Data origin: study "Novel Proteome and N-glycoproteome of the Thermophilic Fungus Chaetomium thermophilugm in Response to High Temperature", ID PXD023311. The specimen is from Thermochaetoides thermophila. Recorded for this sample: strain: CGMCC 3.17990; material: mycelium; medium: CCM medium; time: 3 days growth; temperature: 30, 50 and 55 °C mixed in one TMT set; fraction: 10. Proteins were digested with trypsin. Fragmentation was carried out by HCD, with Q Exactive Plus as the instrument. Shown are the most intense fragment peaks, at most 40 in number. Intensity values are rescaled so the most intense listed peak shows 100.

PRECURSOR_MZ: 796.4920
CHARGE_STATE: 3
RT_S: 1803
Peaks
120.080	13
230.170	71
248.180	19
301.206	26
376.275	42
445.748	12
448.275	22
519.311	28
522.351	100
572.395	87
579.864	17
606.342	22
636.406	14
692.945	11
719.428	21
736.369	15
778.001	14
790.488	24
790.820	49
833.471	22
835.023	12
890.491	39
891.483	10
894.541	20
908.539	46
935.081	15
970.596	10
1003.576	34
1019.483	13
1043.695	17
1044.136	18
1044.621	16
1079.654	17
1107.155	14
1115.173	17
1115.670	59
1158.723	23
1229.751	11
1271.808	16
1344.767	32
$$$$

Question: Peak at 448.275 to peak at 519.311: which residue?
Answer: Measured gap 71.036 versus residue mass 71.037: a match to alanine (A).

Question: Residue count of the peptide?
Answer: Length: 16 residues.

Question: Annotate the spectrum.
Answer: 376.275 y1 +K[TMT6plex] | 572.395 y3 +PV | 1043.695 y5 +NK[TMT6plex] | 522.351 y5 2+ | 1158.723 y6 +D | 579.864 y6 2+ | 1271.808 y7 +I | 636.406 y7 2+ | 692.945 y8 2+ +L | 778.001 y10 2+ +GL | 835.023 y11 2+ +N | 935.081 y13 2+ +SL | 970.596 y14 2+ +A | 1044.136 y15 2+ +F | 301.206 b1 +[TMT6plex]-A | 448.275 b2 +F | 519.311 b3 +A | 606.342 b4 +S | 719.428 b5 +L | 833.471 b6 +N | 890.491 b7 +G | 1003.576 b8 +L | 1229.751 b10 +LI | 1344.767 b11 +D | 908.539 b13 2+ +NK[TMT6plex] | 790.488 parent-H2O 3+ | 790.820 parent-NH3 3+ | 120.080 F immonium | 230.170 tag ion

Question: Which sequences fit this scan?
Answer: [TMT6plex]-AFASLNGLLIDNK[TMT6plex]PVK[TMT6plex]
Probability correct: 0.99